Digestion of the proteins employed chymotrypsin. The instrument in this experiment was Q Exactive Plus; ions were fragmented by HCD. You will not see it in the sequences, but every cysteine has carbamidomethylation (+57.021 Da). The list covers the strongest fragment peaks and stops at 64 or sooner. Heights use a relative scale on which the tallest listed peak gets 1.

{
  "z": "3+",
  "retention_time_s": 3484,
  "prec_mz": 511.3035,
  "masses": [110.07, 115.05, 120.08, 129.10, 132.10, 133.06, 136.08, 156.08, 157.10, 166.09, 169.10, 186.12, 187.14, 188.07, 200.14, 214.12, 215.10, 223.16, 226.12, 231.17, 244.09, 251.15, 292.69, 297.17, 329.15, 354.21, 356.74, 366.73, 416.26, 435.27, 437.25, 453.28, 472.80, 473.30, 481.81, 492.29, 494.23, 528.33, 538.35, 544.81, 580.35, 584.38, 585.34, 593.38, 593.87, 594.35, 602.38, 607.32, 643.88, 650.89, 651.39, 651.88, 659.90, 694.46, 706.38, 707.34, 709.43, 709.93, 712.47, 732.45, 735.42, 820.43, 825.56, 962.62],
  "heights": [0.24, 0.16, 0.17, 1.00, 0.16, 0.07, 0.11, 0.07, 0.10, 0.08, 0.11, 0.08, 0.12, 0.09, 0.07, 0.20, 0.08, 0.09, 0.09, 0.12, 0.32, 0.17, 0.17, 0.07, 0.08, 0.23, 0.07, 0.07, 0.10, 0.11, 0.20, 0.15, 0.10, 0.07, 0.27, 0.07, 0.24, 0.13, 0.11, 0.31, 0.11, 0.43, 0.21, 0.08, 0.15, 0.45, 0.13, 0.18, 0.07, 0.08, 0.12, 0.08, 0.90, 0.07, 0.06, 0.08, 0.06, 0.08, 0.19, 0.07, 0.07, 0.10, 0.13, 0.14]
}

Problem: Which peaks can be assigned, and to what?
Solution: 132.10 -> y1 +L; 231.17 -> y2 +V; 584.38 -> y6; 292.69 -> y6++; 712.47 -> y7 +K; 356.74 -> y7++; 825.56 -> y8 +I; 962.62 -> y9 +H; 481.81 -> y9++; 538.35 -> y10++ +I; 602.38 -> y11++ +Q; 659.90 -> y12++ +D; 709.43 -> y13++ +V; 115.05 -> b2 +GG; 214.12 -> b3 +V; 329.15 -> b4 +D; 820.43 -> b8; 473.30 -> y9-NH3++; 593.87 -> y11-NH3++; 650.89 -> y12-H2O++; 651.39 -> y12-NH3++; 186.12 -> a3; 129.10 -> internal GV-CO; 157.10 -> internal GV; 200.14 -> internal AK; 215.10 -> internal VD; 223.16 -> internal IH-CO; 226.12 -> internal PGA; 244.09 -> internal DQ; 251.15 -> internal IH; 354.21 -> internal KPGA; 453.28 -> internal PGAKV; 494.23 -> internal DQIH; 110.07 -> imm H; 709.93 -> y13++ isotope

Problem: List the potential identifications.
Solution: GGVDQIHIKPGAKVL 99%

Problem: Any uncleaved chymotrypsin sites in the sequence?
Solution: The peptide contains none.

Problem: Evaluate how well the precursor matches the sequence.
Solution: By calculation the m/z is 511.3033, which means an error of +0.3 ppm.